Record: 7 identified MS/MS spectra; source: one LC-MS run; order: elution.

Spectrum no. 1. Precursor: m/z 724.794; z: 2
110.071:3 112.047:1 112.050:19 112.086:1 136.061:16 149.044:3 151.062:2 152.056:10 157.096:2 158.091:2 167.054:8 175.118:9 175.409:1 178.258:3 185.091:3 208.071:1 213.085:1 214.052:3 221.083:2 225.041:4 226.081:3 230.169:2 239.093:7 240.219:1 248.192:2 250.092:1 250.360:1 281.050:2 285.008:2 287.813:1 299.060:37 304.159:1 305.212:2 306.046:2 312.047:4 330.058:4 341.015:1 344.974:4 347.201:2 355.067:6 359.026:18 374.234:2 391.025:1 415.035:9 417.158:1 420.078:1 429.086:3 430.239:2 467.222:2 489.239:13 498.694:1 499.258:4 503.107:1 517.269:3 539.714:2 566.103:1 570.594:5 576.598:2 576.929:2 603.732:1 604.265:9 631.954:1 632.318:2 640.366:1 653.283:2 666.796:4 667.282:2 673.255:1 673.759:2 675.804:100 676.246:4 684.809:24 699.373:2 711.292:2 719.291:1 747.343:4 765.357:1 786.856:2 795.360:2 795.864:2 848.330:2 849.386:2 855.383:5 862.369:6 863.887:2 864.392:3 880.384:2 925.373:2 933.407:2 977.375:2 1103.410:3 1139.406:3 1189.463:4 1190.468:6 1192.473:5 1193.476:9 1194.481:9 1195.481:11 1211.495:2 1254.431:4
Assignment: [TMTpro]-S[Phospho]EEDDANER
Confidence: high, 99%
Theoretical neutral mass: 1447.5789 Da | Share of listed intensity explained: 31% | Cleavages seen: 7 of 8
Assignments:
  112.086 immonium R-NH3
  158.091 y1-NH3
  175.118 y1
  304.159 y2
  305.212 cleaved tag
  489.239 y4
  604.265 y5
  632.318 b3-H3PO4
  675.804 parent-H3PO4 2+
  719.291 y6
  747.343 b4-H3PO4
  848.330 y7
  862.369 b5-H3PO4
  933.407 b6-H3PO4
  977.375 y8

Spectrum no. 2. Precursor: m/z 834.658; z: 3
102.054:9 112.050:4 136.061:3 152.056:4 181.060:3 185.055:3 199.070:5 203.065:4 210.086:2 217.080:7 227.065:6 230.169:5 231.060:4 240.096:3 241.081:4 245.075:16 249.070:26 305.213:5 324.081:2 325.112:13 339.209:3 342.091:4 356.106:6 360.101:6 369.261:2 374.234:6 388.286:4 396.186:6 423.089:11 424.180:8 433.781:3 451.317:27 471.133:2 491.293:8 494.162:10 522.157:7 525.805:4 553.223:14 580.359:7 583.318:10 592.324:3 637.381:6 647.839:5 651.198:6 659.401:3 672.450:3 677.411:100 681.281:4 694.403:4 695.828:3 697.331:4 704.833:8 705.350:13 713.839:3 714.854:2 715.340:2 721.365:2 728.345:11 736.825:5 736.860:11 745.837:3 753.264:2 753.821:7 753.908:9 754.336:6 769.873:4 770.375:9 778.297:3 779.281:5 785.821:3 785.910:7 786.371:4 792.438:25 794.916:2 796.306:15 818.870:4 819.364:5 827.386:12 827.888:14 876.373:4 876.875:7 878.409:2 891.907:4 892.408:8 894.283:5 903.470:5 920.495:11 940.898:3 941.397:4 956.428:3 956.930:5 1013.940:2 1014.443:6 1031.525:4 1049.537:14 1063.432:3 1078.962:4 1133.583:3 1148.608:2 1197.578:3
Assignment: [TMTpro]-K[TMTpro]EDS[Phospho]DEDEDEEDEDD
Confidence: high, 99%
Theoretical neutral mass: 2500.9623 Da | Share of listed intensity explained: 25% | Cleavages seen: 8 of 14
Assignments:
  102.054 immonium E
  231.060 y2-H2O
  249.070 y2
  305.213 cleaved tag
  360.101 y3-H2O
  369.261 b1 2+
  433.781 b2 2+
  491.293 b3 2+
  525.805 b4-H3PO4 2+
  583.318 b5-H3PO4 2+
  647.839 b6-H3PO4 2+
  705.350 b7-H3PO4 2+
  754.336 b7 2+
  769.873 b8-H3PO4 2+
  818.870 b8 2+
  819.364 b8 2+ M+1
  827.386 b9-H3PO4 2+
  827.888 b9-H3PO4 2+ M+1
  876.373 b9 2+
  876.875 b9 2+ M+1
  891.907 b10-H3PO4 2+
  892.408 b10-H3PO4 2+ M+1
  940.898 b10 2+
  941.397 b10 2+ M+1
  956.428 b11-H3PO4 2+
  956.930 b11-H3PO4 2+ M+1
  1013.940 b12-H3PO4 2+

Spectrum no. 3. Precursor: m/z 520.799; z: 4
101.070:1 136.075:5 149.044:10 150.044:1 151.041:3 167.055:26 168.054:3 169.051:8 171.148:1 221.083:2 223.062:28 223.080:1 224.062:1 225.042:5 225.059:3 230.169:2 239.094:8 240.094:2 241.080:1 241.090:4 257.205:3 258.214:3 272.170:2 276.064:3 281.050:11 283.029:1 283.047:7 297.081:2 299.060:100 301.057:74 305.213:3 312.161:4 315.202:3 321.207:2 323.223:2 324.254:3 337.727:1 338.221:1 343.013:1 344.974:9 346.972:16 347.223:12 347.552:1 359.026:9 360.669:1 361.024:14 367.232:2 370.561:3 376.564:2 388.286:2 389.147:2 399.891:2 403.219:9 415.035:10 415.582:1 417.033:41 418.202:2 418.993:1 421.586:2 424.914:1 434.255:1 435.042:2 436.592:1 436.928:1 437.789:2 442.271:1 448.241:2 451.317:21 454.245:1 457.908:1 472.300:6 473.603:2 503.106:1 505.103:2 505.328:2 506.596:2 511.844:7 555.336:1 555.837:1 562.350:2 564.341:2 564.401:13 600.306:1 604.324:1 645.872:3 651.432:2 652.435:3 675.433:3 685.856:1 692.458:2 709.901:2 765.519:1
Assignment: [TMTpro]-HK[TMTpro]S[Phospho]PSYQIK[TMTpro]
Confidence: fairly high, 90%
Theoretical neutral mass: 2079.1700 Da | Share of listed intensity explained: 12% | Cleavages seen: 5 of 8
Assignments:
  101.070 immonium Q
  136.075 immonium Y
  305.213 cleaved tag
  338.221 y3-NH3 2+
  437.789 b2 2+
  442.271 b1
  451.317 y1
  472.300 b3-H3PO4 2+
  564.341 b5-H3PO4 2+
  564.401 y2
  604.324 b5-H2O 2+
  645.872 b6-H3PO4 2+
  675.433 y3-NH3
  685.856 b6-H2O 2+
  692.458 y3
  709.901 b7-H3PO4 2+

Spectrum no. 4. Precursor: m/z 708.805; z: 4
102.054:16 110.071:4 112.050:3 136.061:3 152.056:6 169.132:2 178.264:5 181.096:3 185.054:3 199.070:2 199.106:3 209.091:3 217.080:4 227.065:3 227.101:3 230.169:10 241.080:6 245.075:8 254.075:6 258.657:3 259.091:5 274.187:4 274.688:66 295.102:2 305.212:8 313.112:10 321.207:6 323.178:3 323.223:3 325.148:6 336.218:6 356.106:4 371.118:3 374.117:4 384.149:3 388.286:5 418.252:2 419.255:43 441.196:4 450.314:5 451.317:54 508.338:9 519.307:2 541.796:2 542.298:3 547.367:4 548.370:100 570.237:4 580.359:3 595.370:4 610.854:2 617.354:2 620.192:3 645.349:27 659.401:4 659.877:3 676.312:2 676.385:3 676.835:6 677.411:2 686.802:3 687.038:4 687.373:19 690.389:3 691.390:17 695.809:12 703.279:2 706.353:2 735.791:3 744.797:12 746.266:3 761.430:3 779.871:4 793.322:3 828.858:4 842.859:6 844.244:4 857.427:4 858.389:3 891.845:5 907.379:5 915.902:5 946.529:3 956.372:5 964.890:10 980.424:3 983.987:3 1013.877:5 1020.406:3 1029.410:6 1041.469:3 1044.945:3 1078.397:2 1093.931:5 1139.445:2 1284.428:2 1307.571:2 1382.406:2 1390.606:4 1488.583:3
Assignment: [TMTpro]-NPEPDS[Phospho]DEHT[Phospho]PVEDEEPK[TMTpro]
Confidence: high, 98%
Theoretical neutral mass: 2831.2073 Da | Share of listed intensity explained: 63% | Cleavages seen: 11 of 17
Assignments:
  102.054 immonium E
  110.071 immonium H
  199.106 internal-PE-CO
  209.091 internal-PE-H2O
  217.080 internal-DE-CO
  227.065 internal-DE-H2O
  227.101 internal-PE
  241.080 internal-EE-H2O
  245.075 internal-DE
  259.091 internal-EE
  274.688 y2 2+
  305.212 cleaved tag
  356.106 internal-EDE-H2O
  374.117 internal-EDE
  419.255 b1
  441.196 internal-PVED
  451.317 y1
  548.370 y2
  570.237 internal-PVEDE
  617.354 a3
  645.349 b3
  659.401 y3-H2O
  677.411 y3
  703.279 b9 2+
  744.797 b10-H3PO4 2+
  793.322 b11-H3PO4 2+
  842.859 b12-H3PO4 2+
  857.427 b5
  891.845 b12 2+
  907.379 b13-H3PO4 2+
  956.372 b13 2+
  964.890 b14-H3PO4 2+
  1013.877 b14 2+
  1029.410 b15-H3PO4 2+
  1041.469 b7-H3PO4
  1078.397 b15 2+
  1093.931 b16-H3PO4 2+
  1139.445 b7
  1307.571 b9-H3PO4
  1488.583 b10-H3PO4

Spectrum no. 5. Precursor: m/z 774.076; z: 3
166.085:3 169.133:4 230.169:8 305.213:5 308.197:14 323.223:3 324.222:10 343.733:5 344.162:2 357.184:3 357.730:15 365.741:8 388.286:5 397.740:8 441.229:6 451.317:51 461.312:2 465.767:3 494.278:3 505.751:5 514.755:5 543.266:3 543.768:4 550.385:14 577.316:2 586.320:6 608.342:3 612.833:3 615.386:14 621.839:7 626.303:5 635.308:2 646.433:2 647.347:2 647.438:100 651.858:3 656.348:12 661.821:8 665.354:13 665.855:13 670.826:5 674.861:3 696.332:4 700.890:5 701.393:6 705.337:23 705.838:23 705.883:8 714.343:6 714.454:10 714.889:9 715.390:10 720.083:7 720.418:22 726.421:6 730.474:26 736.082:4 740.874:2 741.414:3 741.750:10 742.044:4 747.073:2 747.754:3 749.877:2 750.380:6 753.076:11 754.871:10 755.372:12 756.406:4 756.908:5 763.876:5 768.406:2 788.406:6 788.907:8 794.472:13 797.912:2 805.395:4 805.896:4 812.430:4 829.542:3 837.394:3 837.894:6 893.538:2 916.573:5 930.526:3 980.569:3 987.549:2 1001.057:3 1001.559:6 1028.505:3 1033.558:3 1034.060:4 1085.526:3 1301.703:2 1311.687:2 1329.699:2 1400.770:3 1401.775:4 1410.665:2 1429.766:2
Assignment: [TMTpro]-RAT[Phospho]VSEGPSASVM[Oxidation]PVK[TMTpro]
Confidence: high, 98%
Theoretical neutral mass: 2319.2155 Da | Share of listed intensity explained: 72% | Cleavages seen: 12 of 15
Assignments:
  305.213 cleaved tag
  308.197 b3-H3PO4 2+
  324.222 y3 2+
  344.162 internal-VM[Oxidation]P
  357.184 b3 2+
  357.730 b4-H3PO4 2+
  365.741 y4-CH4SO 2+
  397.740 y4 2+
  441.229 b5-H2O 2+
  451.317 y1
  461.312 b1
  465.767 b6-H3PO4 2+
  494.278 b7-H3PO4 2+
  505.751 b6-H2O 2+
  514.755 b6 2+
  543.266 b7 2+
  543.768 b7 2+ M+1
  550.385 y2
  586.320 b9-H3PO4 2+
  615.386 b3-H3PO4
  621.839 b10-H3PO4 2+
  626.303 b9-H2O 2+
  635.308 b9 2+
  647.438 y3
  661.821 b10-H2O 2+
  665.354 b11-H3PO4 2+
  665.855 b11-H3PO4 2+ M+1
  670.826 b10 2+
  696.332 b3-NH3
  705.337 b11-H2O 2+
  705.838 b11-H2O 2+ M+1
  714.343 b11 2+
  714.454 b4-H3PO4
  714.889 b12-H3PO4 2+
  715.390 b12-H3PO4 2+ M+1
  730.474 y4-CH4SO
  741.414 parent-H3PO4 3+
  754.871 b12-H2O 2+
  755.372 b12-H2O 2+ M+1
  763.876 b12 2+
  768.406 parent-NH3 3+
  788.406 b13-H3PO4 2+
  788.907 b13-H3PO4 2+ M+1
  794.472 y4
  812.430 b4
  829.542 y5-CH4SO
  837.394 b13 2+
  837.894 b13 2+ M+1
  893.538 y5
  916.573 y6-CH4SO
  930.526 b6-H3PO4
  980.569 y6
  987.549 b7-H3PO4
  1028.505 b6
  1085.526 b7
  1329.699 b11-H3PO4

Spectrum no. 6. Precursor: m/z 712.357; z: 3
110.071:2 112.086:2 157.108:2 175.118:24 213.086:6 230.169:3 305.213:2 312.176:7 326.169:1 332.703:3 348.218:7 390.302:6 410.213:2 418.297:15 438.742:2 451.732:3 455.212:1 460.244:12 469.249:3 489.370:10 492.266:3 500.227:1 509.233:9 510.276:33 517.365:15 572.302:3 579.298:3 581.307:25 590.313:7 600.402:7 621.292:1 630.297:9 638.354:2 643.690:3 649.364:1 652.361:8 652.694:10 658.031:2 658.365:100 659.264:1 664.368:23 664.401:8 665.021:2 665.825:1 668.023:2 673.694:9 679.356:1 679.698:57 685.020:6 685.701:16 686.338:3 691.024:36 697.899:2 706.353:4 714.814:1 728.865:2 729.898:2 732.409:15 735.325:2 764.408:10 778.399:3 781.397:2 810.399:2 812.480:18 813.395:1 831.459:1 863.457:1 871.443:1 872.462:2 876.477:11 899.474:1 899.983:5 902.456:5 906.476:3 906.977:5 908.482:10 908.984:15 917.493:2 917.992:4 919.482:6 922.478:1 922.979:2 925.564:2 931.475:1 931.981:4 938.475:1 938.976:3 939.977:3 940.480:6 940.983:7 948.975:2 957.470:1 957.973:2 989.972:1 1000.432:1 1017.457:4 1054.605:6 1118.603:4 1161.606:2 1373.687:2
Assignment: [TMTpro]-IVM[Oxidation]PDLEPSRS[Phospho]PTHR
Confidence: high, 99%
Theoretical neutral mass: 2134.0567 Da | Share of listed intensity explained: 53% | Cleavages seen: 9 of 14
Assignments:
  110.071 immonium H
  112.086 immonium R-NH3
  157.108 y1-H2O
  175.118 y1
  213.086 internal-PD
  305.213 cleaved tag
  312.176 y2
  326.169 internal-PDL
  390.302 a1
  418.297 b1
  455.212 internal-PDLE
  460.244 y8-H3PO4 2+
  489.370 a2
  492.266 y4-H2O
  500.227 y8-H2O 2+
  509.233 y8 2+
  510.276 y4
  517.365 b2
  579.298 y5-H3PO4
  581.307 y10-H3PO4 2+
  600.402 b3-CH4SO
  621.292 y10-H2O 2+
  630.297 y10 2+
  659.264 y5-H2O
  664.401 b3
  679.698 parent-H3PO4 3+
  691.024 parent-CH4SO 3+
  706.353 parent-H2O 3+
  729.898 b10 2+
  764.408 b11-H3PO4 2+
  810.399 y14-H3PO4 2+
  812.480 b5-CH4SO
  813.395 b11 2+
  863.457 b13-H3PO4 2+
  876.477 b5
  919.482 y8-H3PO4
  925.564 b6-CH4SO
  931.981 b14-H3PO4 2+
  1000.432 y8-NH3
  1017.457 y8
  1054.605 b7-CH4SO
  1118.603 b7
  1161.606 y10-H3PO4
  1373.687 y12-H3PO4

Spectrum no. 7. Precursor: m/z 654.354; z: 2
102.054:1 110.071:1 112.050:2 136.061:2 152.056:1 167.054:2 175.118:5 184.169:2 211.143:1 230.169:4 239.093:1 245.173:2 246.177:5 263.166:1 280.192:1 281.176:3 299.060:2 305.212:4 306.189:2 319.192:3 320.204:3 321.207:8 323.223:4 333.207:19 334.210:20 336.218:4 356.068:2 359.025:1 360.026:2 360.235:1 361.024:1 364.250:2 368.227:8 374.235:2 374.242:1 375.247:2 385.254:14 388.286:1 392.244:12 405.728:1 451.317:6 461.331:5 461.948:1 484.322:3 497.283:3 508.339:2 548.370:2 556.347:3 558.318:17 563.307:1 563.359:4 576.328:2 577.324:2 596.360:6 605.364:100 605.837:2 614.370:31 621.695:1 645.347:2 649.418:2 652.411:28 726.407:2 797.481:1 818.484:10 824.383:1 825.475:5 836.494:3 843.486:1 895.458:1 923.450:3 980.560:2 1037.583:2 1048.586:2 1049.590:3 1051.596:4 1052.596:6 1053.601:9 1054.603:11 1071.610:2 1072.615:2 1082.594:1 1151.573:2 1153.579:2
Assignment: [TMTpro]-SPS[Phospho]PAVPLR
Confidence: fairly high, 90%
Lower-ranked matches: [TMTpro]-S[Phospho]PSPAVPLR (very low, 5%)
Positional isomers that this scan does not fully resolve.
Theoretical neutral mass: 1306.6971 Da | Share of listed intensity explained: 48% | Cleavages seen: 5 of 8
Assignments under the best match:
  175.118 y1
  211.143 internal-PL
  305.212 cleaved tag
  364.250 a1
  368.227 y3-NH3
  385.254 y3
  392.244 b1
  484.322 y4
  558.318 b3-H3PO4
  605.364 parent-H3PO4 2+
  645.347 parent-H2O 2+
  652.411 y6
  726.407 b5-H3PO4
  818.484 y8-H3PO4
  824.383 b5
  825.475 b6-H3PO4
  895.458 a6
  923.450 b6

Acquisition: The sample: fraction: 1. Peptides were produced with trypsin as the protease. Method used for fragmentation: HCD.